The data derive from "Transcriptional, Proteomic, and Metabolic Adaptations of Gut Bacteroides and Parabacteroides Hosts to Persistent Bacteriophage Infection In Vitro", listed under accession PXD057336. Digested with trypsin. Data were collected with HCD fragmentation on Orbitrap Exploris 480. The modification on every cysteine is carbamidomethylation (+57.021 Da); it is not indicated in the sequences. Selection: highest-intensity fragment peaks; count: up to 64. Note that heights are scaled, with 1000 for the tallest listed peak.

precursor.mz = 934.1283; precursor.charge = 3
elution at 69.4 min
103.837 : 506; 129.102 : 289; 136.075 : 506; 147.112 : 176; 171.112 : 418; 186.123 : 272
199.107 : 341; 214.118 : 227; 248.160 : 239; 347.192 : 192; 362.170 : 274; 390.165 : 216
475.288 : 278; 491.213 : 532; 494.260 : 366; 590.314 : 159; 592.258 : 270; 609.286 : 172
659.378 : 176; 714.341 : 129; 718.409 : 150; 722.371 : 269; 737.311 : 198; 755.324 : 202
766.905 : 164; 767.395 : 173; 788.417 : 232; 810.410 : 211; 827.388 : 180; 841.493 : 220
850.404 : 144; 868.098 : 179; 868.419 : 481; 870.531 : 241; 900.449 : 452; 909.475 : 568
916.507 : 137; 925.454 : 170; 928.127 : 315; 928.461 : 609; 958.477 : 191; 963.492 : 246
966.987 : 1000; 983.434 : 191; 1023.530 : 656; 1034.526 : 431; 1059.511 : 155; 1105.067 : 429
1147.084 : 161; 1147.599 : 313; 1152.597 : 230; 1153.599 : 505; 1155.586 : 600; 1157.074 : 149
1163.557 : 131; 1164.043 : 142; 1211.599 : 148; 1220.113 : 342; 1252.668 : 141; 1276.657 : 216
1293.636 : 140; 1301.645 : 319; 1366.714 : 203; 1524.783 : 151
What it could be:
  TPYETYLN[+0.9840]GLDKQEIANMKDVQTK - 99%
Elemental formula: C122H194N30O43S
Calculated mass: 2799.3637 Da
Error: -0.2 ppm
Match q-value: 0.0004
Observed mass: 2799.363 Da
Order not shown by the fragments: G9-D11, K12-Q13, N17-M18, V21-Q22
Matched peaks: 129.102 y(1)-H2O; 136.075 immonium Y; 147.112 y(1); 171.112 a(2); 199.107 b(2); 248.160 y(2); 362.170 b(3); 390.165 internal-PYE; 475.288 y(4); 491.213 b(4); 590.314 y(5); 592.258 b(5); 718.409 y(6); 737.311 b(6)-H2O; 755.324 b(6); 766.905 y(13)(2+); 827.388 b(14)(2+); 850.404 b(7)-H2O; 868.098 y(22)(3+); 900.449 y(23)(3+); 909.475 y(16)(2+); 928.127 precursor-H2O(3+); 928.461 precursor-NH3(3+); 958.477 y(17)-NH3(2+); 963.492 y(8); 966.987 y(17)(2+); 983.434 b(8); 1023.530 y(18)(2+); 1034.526 y(9); 1105.067 y(19)(2+); 1155.586 y(20)(2+); 1163.557 b(20)(2+); 1211.599 y(21)-NH3(2+); 1220.113 y(21)(2+); 1276.657 y(11); 1301.645 y(22)(2+)